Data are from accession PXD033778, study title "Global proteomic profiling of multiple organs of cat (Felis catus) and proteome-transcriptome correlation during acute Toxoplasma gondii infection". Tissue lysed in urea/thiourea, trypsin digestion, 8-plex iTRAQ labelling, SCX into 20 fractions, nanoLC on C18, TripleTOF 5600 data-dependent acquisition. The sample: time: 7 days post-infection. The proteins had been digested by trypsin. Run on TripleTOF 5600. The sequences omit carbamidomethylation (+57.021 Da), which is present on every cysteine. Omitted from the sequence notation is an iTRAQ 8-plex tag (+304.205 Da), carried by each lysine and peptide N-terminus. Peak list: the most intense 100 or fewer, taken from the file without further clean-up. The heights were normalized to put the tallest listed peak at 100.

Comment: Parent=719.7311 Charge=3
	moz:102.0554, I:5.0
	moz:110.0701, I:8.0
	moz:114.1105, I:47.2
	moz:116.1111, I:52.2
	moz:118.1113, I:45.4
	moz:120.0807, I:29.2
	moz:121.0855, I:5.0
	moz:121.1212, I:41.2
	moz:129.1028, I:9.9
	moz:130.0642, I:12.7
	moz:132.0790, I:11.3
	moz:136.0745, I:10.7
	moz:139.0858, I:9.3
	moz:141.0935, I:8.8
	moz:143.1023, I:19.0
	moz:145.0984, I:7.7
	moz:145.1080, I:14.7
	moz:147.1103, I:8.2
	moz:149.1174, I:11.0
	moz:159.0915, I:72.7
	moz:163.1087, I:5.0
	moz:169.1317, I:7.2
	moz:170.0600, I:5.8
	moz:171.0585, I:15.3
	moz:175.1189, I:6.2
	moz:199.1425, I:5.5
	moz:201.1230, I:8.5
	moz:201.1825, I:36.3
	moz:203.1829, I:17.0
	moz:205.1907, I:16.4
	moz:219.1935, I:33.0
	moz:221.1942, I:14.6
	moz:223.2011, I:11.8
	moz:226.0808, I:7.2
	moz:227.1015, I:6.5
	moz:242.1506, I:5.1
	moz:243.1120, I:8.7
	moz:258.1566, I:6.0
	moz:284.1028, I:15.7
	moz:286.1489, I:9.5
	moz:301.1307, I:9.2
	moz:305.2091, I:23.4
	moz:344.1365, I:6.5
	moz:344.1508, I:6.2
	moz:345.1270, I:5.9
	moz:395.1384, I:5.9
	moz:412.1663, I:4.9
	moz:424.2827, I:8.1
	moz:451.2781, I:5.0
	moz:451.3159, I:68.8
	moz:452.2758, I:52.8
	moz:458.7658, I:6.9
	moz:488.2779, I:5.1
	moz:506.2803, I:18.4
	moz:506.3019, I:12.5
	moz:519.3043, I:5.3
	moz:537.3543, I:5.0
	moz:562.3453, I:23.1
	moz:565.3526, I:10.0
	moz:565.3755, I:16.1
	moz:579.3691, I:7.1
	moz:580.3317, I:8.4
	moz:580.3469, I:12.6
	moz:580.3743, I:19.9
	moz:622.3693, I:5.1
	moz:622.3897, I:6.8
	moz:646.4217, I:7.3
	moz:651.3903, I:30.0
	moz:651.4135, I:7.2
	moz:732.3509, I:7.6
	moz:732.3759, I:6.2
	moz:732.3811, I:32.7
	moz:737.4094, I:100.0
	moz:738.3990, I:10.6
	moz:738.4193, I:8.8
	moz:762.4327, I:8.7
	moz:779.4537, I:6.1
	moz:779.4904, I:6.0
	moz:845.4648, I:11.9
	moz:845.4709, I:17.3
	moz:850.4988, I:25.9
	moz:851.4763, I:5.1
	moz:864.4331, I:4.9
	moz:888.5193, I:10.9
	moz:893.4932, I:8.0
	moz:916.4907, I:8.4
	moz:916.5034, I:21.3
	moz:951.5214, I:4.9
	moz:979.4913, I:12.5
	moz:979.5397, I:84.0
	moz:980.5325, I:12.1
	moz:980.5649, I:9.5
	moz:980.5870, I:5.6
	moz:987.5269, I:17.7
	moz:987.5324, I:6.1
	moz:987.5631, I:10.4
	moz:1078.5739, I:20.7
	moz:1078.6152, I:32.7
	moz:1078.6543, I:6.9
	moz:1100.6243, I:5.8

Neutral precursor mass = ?
2156.171 Da, found by subtracting 1.00728 from the m/z and multiplying the difference by 3.

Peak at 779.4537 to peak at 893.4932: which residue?
With a residue mass of 114.0429, asparagine (N) matches the gap of 114.0395.

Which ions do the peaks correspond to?
102.0554 → Imm-E
114.1105 → reporter
116.1111 → reporter
118.1113 → reporter
121.1212 → reporter
159.0915 → Imm-W
305.2091 → intact tag
424.2827 → a1
451.3159 → y1
452.2758 → b1
562.3453 → y2-H2O
565.3755 → b2
622.3897 → b3
651.3903 → y3
737.4094 → b4
738.4193 → b4 M+1
762.4327 → y4-NH3
779.4537 → y4
850.4988 → b5
893.4932 → y5
979.5397 → b6
1078.6152 → b7

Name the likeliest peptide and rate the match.
* FLGDIEVWNQAEK [secure, 99%]

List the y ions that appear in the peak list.
y1, y3, y4 and y5.

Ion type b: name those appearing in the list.
b1, b2, b3, b4, b5, b6 and b7.